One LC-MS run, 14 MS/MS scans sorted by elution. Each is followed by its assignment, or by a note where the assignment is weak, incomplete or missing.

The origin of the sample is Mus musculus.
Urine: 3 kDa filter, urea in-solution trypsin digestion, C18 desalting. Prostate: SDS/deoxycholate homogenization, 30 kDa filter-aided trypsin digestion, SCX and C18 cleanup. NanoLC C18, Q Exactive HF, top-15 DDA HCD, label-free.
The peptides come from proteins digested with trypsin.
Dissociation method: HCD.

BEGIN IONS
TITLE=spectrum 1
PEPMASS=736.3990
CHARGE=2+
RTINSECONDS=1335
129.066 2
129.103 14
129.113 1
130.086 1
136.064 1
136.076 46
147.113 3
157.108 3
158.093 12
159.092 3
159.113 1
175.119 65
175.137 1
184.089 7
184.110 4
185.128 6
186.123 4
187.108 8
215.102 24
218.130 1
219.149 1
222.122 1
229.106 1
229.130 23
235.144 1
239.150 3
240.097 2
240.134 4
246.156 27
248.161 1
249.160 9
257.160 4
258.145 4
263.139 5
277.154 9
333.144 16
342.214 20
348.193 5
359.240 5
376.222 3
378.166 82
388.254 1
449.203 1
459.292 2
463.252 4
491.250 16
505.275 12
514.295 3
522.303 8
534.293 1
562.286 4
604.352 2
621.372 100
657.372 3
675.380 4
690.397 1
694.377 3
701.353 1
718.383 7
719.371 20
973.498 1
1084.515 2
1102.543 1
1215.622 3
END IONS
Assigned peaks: [(129.10, "y1-H2O"), (130.09, "y1-NH3"), (147.11, "y1"), (239.15, "b2-H2O"), (240.13, "b2-NH3"), (257.16, "b2"), (258.15, "y2-NH3"), (388.25, "y3"), (459.29, "y4"), (973.50, "y8"), (1084.52, "b9"), (1102.54, "y9"), (1215.62, "y10")]
Top hit: KQLEEEQQALQK (moderate, 75%)

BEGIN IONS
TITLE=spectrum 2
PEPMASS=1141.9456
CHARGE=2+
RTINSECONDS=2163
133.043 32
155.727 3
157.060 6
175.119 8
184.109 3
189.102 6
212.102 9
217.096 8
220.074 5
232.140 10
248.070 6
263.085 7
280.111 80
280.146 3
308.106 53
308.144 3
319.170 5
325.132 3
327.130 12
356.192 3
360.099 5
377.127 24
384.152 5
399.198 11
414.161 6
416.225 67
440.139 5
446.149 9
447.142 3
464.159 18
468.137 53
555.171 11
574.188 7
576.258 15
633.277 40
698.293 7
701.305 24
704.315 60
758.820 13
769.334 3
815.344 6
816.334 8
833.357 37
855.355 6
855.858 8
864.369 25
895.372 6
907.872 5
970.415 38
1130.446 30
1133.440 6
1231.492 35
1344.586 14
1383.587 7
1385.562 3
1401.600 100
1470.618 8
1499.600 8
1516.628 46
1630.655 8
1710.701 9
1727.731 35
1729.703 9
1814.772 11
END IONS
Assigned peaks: [(133.04, "a1"), (175.12, "y1"), (184.11, "int PN-CO"), (212.10, "int PN"), (220.07, "int C[Carbamidomethyl]S-CO"), (232.14, "y2"), (248.07, "int C[Carbamidomethyl]S"), (280.11, "a2"), (308.11, "b2"), (319.17, "y3"), (327.13, "int PNN[Deamidated]"), (384.15, "int PNN[Deamidated]G"), (399.20, "y4-NH3"), (414.16, "int SPNN[Deamidated]"), (416.23, "y4"), (440.14, "a3"), (468.14, "b3"), (555.17, "b4"), (576.26, "y5"), (633.28, "y6"), (701.31, "y13(2+)"), (704.32, "y7"), (758.82, "y14(2+)"), (815.34, "y8-H2O"), (816.33, "y8-NH3"), (833.36, "y8"), (855.36, "y16-H2O(2+)"), (855.86, "y16-NH3(2+)"), (864.37, "y16(2+)"), (907.87, "y17(2+)"), (970.42, "y9"), (1130.45, "y10"), (1231.49, "y11"), (1344.59, "y12"), (1383.59, "y13-H2O"), (1401.60, "y13"), (1499.60, "y14-NH3"), (1516.63, "y14"), (1630.66, "y15"), (1710.70, "y16-NH3"), (1727.73, "y16"), (1814.77, "y17")]
Top hit: C[Carbamidomethyl]FC[Carbamidomethyl]SPNN[Deamidated]GLTC[Carbamidomethyl]HEAGC[Carbamidomethyl]PSGR with an M+1 precursor (strong, 90%)
Modifications: carbamidomethylation on C1, carbamidomethylation on C3, deamidation on N7, carbamidomethylation on C11 and carbamidomethylation on C16; Molecular formula: C89H136N30O33S4; Share of listed intensity explained: 87%

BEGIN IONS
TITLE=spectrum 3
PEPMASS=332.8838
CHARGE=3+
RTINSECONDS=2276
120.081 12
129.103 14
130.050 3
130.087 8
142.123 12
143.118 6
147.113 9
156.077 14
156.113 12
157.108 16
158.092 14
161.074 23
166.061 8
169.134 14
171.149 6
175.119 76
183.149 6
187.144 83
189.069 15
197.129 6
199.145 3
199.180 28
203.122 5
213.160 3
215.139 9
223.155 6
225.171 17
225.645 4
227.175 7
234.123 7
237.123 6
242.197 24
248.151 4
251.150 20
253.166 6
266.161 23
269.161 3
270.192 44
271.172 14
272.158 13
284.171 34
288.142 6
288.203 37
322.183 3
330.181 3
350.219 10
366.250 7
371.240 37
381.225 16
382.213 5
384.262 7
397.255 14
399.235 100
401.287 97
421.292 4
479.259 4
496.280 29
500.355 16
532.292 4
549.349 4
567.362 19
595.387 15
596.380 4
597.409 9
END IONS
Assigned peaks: [(157.11, "y1-H2O"), (158.09, "y1-NH3"), (169.13, "int PV-CO"), (175.12, "y1"), (197.13, "int PV"), (199.18, "int LI-CO"), (213.16, "int VL"), (227.18, "int LI"), (242.20, "a2"), (253.17, "b2-NH3"), (270.19, "b2"), (288.20, "y2"), (371.24, "a3"), (381.23, "b3-H2O"), (384.26, "y3-NH3"), (399.24, "b3"), (401.29, "y3"), (479.26, "b4-NH3"), (500.36, "y4"), (597.41, "y5")]
Top hit: RIEPVLIR with an M+1 precursor (very strong, 99%)
Modifications: none; Molecular formula: C45H82N14O11; Share of listed intensity explained: 52%

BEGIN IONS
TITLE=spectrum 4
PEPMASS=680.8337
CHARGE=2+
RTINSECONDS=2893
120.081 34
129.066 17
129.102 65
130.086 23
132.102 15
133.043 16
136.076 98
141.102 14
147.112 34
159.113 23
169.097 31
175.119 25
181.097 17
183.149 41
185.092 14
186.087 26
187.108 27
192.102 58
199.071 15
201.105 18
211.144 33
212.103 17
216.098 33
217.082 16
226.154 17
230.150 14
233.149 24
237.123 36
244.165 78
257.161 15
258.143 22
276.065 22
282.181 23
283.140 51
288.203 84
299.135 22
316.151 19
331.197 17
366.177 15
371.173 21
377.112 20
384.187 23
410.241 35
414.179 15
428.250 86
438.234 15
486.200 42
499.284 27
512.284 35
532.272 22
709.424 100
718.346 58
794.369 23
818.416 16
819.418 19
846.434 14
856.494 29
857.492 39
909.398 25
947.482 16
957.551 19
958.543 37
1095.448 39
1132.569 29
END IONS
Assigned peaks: [(132.10, "y1"), (133.04, "imm. C(cam)"), (201.11, "a2"), (233.15, "y2"), (414.18, "b4"), (718.35, "y6"), (846.43, "y7"), (947.48, "y8"), (1132.57, "y10")]
Top hit: MPGQTKPLC[Carbamidomethyl]DTL (strong, 85%)
Modifications: carbamidomethylation on C9; Molecular formula: C57H97N15O19S2; Share of listed intensity explained: 10%

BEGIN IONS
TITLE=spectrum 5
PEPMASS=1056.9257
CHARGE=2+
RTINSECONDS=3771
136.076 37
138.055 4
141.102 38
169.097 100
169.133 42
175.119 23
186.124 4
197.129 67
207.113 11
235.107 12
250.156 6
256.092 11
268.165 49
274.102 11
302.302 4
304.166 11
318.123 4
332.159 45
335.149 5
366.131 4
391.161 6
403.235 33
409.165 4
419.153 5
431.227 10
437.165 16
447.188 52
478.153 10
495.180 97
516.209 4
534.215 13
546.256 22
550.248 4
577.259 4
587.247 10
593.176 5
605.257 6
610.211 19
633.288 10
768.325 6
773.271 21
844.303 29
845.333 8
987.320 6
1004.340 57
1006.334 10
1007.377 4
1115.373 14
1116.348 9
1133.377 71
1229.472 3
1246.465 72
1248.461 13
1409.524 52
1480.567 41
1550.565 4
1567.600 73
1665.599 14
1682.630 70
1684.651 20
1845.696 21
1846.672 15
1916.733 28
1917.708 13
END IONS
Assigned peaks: [(136.08, "imm. Y"), (141.10, "int PA-CO"), (169.10, "int PA"), (169.13, "a2"), (175.12, "y1"), (197.13, "b2"), (207.11, "int AY-CO"), (235.11, "int AY"), (250.16, "b3-H2O"), (256.09, "int N[Deamidated]SA-H2O"), (268.17, "b3"), (274.10, "int N[Deamidated]SA"), (318.12, "y2-NH3"), (332.16, "int PAY"), (335.15, "y2"), (366.13, "int YN[Deamidated]S"), (403.24, "a4"), (431.23, "b4"), (437.17, "int AYN[Deamidated]S"), (447.19, "int PAYN[Deamidated]"), (478.15, "y3-NH3"), (495.18, "y3"), (546.26, "b5"), (593.18, "y4-NH3"), (605.26, "int PAYN[Deamidated]SA"), (610.21, "y4"), (633.29, "b6"), (773.27, "y5"), (844.30, "y6"), (987.32, "y7-NH3"), (1004.34, "y7"), (1115.37, "y8-H2O"), (1116.35, "y8-NH3"), (1133.38, "y8"), (1246.47, "y9"), (1409.52, "y10"), (1480.57, "y11"), (1550.57, "y12-NH3"), (1567.60, "y12"), (1665.60, "y13-NH3"), (1682.63, "y13"), (1845.70, "y14"), (1916.73, "y15")]
Top hit: VPAYN[Deamidated]SAYIEC[Carbamidomethyl]AYDC[Carbamidomethyl]C[Carbamidomethyl]R (very strong, 99%)
Modifications: deamidation on N5, carbamidomethylation on C11, carbamidomethylation on C15 and carbamidomethylation on C16; Molecular formula: C89H129N23O31S3; Share of listed intensity explained: 89%

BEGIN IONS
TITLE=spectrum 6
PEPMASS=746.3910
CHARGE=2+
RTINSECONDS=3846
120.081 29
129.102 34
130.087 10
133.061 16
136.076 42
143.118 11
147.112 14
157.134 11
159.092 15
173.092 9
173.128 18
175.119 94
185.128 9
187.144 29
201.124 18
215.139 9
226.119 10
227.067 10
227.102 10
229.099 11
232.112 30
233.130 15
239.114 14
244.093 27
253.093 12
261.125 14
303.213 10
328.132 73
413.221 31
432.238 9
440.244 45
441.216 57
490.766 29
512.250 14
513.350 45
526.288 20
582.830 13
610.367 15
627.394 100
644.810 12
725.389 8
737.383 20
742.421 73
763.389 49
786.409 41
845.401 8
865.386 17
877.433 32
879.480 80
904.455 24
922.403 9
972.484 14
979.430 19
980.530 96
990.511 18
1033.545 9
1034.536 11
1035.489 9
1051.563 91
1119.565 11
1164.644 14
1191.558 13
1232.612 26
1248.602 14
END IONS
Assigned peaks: [(157.13, "int LA-CO"), (173.09, "int AT"), (175.12, "y1"), (185.13, "int LA"), (229.10, "a2"), (239.11, "int TH"), (253.09, "int HD"), (303.21, "y2"), (328.13, "b3"), (413.22, "a4"), (440.24, "y7(2+)"), (441.22, "b4"), (490.77, "y8(2+)"), (512.25, "b5"), (513.35, "y4"), (526.29, "y9(2+)"), (582.83, "y10(2+)"), (610.37, "y5-NH3"), (627.39, "y5"), (725.39, "y6-NH3"), (737.38, "p-H2O(2+)"), (742.42, "y6"), (865.39, "b8"), (879.48, "y7"), (979.43, "b9"), (980.53, "y8"), (1033.55, "y9-H2O"), (1034.54, "y9-NH3"), (1051.56, "y9"), (1164.64, "y10")]
Top hit: C[Pyro-carbamidomethyl]LALATHDNPLKR (moderate, 70%)

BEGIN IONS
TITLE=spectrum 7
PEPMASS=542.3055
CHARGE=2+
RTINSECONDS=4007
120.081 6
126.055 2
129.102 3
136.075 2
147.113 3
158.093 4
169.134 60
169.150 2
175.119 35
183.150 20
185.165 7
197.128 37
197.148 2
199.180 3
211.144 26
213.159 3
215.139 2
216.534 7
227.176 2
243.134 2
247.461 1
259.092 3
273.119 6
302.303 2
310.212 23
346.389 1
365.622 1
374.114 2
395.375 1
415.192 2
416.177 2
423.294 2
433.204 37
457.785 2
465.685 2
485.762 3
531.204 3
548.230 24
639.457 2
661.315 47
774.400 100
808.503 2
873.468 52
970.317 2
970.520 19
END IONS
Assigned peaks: [(158.09, "y1-NH3"), (169.13, "int PV-CO"), (175.12, "y1"), (183.15, "a2"), (185.17, "int VL-CO"), (197.13, "int PV"), (199.18, "int LL-CO"), (211.14, "b2"), (213.16, "int VL"), (227.18, "int LL"), (259.09, "int DE[Methyl]"), (273.12, "y2-NH3"), (310.21, "b3"), (415.19, "y3-H2O"), (416.18, "y3-NH3"), (423.29, "b4"), (433.20, "y3"), (485.76, "y8(2+)"), (531.20, "y4-NH3"), (548.23, "y4"), (661.32, "y5"), (774.40, "y6"), (873.47, "y7"), (970.52, "y8")]
Top hit: LPVLLDE[Methyl]DR (strong, 85%)
Modifications: methylation on E7; Molecular formula: C48H82N12O16; Share of listed intensity explained: 91%

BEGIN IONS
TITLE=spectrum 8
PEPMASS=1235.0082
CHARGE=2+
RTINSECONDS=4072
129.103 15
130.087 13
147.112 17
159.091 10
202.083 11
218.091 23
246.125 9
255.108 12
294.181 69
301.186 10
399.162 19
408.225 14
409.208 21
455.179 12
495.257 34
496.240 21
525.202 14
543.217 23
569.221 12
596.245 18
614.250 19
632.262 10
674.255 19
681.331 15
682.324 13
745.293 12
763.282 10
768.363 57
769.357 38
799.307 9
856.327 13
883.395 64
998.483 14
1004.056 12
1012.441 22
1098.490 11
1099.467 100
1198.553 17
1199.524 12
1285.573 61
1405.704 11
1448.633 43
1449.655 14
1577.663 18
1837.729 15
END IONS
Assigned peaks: [(129.10, "y1-H2O"), (130.09, "y1-NH3"), (147.11, "y1"), (159.09, "imm. W"), (202.08, "int NS"), (255.11, "b4-H2O"), (294.18, "y2"), (399.16, "b6-H2O"), (409.21, "y3"), (496.24, "y4"), (543.22, "b8-H2O"), (614.25, "b9-H2O"), (632.26, "b9"), (682.32, "y5"), (745.29, "b10-H2O"), (769.36, "y6"), (883.40, "y7"), (1012.44, "y8"), (1099.47, "y9"), (1198.55, "y10"), (1285.57, "y11"), (1448.63, "y12"), (1577.66, "y13")]
Top hit: AGGSGSGSAMEEYSVSENSWSN[Deamidated]FK (moderate, 75%) or AGGSGSGSAMEEYSVSEN[Deamidated]SWSNFK (very weak, 20%)

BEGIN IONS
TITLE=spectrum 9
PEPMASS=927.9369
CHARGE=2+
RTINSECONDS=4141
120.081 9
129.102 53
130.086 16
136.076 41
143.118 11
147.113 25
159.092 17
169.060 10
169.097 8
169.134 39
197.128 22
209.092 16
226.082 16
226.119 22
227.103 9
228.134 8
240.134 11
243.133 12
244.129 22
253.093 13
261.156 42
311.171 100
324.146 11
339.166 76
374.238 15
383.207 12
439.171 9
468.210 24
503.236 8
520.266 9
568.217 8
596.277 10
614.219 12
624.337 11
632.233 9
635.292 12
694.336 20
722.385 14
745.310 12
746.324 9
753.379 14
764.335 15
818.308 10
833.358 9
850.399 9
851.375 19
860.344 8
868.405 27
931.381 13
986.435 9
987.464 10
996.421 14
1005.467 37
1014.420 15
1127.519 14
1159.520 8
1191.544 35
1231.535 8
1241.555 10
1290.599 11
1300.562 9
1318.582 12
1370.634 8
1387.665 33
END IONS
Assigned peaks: [(129.10, "y1-H2O"), (130.09, "y1-NH3"), (136.08, "imm. Y"), (147.11, "y1"), (159.09, "imm. W"), (169.06, "b2"), (169.13, "int PV-CO"), (197.13, "int PV"), (209.09, "int EP-H2O"), (226.08, "b3"), (227.10, "int EP"), (228.13, "int LN"), (243.13, "int IE"), (244.13, "y2-NH3"), (253.09, "int HD"), (261.16, "y2"), (311.17, "a4"), (324.15, "int WH"), (339.17, "b4"), (374.24, "y3"), (383.21, "int PVW"), (439.17, "int WHD"), (468.21, "b5"), (503.24, "y8(2+)"), (520.27, "int PVWH"), (568.22, "int WHDE"), (596.28, "y9(2+)"), (624.34, "y5"), (635.29, "int PVWHD"), (694.34, "y11(2+)"), (753.38, "y6"), (764.34, "int PVWHDE"), (851.38, "y7-NH3"), (868.41, "y7"), (987.46, "b9"), (1005.47, "y8"), (1191.54, "y9"), (1231.54, "b11"), (1290.60, "y10"), (1300.56, "b12-H2O"), (1318.58, "b12"), (1370.63, "y11-NH3"), (1387.67, "y11")]
Top hit: AN[Ammonia-loss]GIEPVWHDESYLNK (moderate, 75%)

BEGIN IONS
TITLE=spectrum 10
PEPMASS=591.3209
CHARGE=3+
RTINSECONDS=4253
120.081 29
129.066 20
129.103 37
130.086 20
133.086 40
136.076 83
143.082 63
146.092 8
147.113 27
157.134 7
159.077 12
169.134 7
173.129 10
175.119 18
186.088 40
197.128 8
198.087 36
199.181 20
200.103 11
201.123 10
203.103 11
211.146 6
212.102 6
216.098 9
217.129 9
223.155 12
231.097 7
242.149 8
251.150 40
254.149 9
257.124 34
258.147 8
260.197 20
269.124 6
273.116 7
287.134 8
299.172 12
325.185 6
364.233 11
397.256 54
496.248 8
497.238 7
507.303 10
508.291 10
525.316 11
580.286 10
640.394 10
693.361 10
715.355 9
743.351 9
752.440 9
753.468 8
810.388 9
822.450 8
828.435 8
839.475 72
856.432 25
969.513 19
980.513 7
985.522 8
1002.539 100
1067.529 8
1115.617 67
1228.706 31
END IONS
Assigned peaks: [(129.07, "int AG"), (129.10, "y1-H2O"), (130.09, "y1-NH3"), (136.08, "imm. Y"), (143.08, "b2"), (147.11, "y1"), (159.08, "int SA"), (186.09, "int GQ"), (198.09, "int AGS-H2O"), (200.10, "b3"), (216.10, "int AGS"), (223.16, "int HL-CO"), (242.15, "int QL"), (251.15, "int HL"), (257.12, "int AGQ"), (260.20, "y2"), (269.12, "b4-H2O"), (287.13, "b4"), (299.17, "int GQL"), (397.26, "y3"), (507.30, "y4-H2O"), (508.29, "y4-NH3"), (525.32, "y4"), (752.44, "y6"), (822.45, "y7-NH3"), (839.48, "y7"), (1002.54, "y8"), (1115.62, "y9"), (1228.71, "y10")]
Top hit: AAGSAGQLLYSNLQHLK with an M+1 precursor (very strong, 99%)
Modifications: none; Molecular formula: C78H127N23O24; Share of listed intensity explained: 69%

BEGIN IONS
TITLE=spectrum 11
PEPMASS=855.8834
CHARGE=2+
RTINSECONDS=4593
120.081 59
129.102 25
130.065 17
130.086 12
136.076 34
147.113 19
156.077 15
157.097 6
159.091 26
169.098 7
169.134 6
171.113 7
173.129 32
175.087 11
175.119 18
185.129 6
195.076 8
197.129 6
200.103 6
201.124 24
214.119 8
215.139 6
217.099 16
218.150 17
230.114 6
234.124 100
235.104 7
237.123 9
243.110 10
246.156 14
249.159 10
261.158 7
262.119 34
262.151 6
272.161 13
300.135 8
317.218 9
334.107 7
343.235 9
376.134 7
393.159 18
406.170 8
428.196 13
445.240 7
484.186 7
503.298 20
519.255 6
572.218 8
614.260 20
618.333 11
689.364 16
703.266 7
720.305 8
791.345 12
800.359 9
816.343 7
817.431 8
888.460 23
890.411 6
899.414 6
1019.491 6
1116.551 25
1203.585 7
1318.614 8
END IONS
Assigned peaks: [(120.08, "imm. F"), (129.10, "y1-H2O"), (130.09, "y1-NH3"), (147.11, "y1"), (159.09, "imm. W"), (171.11, "int VA"), (200.10, "int AQ"), (201.12, "y2-NH3"), (218.15, "y2"), (234.12, "a2"), (262.12, "b2"), (317.22, "y3"), (334.11, "int MN[Deamidated]S"), (376.13, "b3-NH3"), (393.16, "b3"), (428.20, "int PMAQ"), (503.30, "y4"), (614.26, "int PMAQAD"), (689.36, "y6"), (888.46, "y8"), (1019.49, "y9"), (1116.55, "y10"), (1203.59, "y11"), (1318.61, "y12")]
Top hit: NFMN[Deamidated]SPMAQADWVAK (very strong, 99%)
Modifications: deamidation on N4; Molecular formula: C75H111N19O23S2; Share of listed intensity explained: 56%

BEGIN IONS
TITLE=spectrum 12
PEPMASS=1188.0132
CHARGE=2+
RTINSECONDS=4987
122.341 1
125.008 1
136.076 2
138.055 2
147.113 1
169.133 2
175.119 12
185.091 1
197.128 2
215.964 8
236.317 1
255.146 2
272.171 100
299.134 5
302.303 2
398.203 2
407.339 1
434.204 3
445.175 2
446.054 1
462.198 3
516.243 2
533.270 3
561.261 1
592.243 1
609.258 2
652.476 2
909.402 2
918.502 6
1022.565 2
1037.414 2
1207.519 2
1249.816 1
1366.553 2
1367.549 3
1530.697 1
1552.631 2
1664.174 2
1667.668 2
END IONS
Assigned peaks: [(136.08, "imm. Y"), (169.13, "a2"), (175.12, "y1"), (185.09, "int PS"), (197.13, "b2"), (255.15, "y2-NH3"), (272.17, "y2"), (299.13, "int PSN"), (398.20, "b4"), (462.20, "int PSNY"), (533.27, "a5"), (561.26, "b5"), (909.40, "b8"), (1037.41, "y9"), (1207.52, "y11"), (1367.55, "y12"), (1667.67, "y15")]
Top hit: VPSNYFNSVC[Carbamidomethyl]GLC[Carbamidomethyl]GNFN[Deamidated]GDPR (moderate, 80%) or VPSNYFNSVC[Carbamidomethyl]GLC[Carbamidomethyl]GN[Deamidated]FNGDPR (very weak, 15%)

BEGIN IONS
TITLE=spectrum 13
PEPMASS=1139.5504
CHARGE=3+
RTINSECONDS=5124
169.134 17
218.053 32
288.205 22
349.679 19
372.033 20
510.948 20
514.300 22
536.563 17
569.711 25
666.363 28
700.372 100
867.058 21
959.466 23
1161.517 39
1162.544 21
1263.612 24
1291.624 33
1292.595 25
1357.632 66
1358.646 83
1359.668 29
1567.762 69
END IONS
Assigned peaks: [(288.21, "y2"), (514.30, "y4"), (700.37, "y5"), (959.47, "y8"), (1161.52, "y10"), (1162.54, "b22-NH3(2+)"), (1263.61, "b24-NH3(2+)"), (1291.62, "b25-H2O(2+)"), (1292.60, "b11"), (1357.63, "y12"), (1358.65, "y12 M+1"), (1567.76, "y14")]
Top hit: MVTERPQFSN[Deamidated]TPSGNISPLPVSDSGDWPELR with an M+2 precursor (weak, 50%) or MVTERPQFSNTPSGN[Deamidated]ISPLPVSDSGDWPELR with an M+2 precursor (very weak, 15%) or MVTERPQ[Deamidated]FSNTPSGNISPLPVSDSGDWPELR with an M+2 precursor (very weak, 10%) or MVTERPQFSNTPSGNISPLPVSDSGDWPELR with an M+3 precursor (very weak, 10%)

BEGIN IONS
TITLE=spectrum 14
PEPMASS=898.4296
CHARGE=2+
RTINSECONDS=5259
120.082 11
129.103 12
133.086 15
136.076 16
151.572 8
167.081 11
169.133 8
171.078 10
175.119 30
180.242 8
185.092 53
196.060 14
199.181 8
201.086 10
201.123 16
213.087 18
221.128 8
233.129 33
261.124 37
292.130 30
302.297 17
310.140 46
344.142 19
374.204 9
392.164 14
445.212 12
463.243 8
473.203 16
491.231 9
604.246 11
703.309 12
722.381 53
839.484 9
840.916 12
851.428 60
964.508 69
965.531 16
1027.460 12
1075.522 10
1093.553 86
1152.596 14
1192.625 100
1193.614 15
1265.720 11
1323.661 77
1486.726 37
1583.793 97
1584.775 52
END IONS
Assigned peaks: nothing assigned
Top hit: no reliable match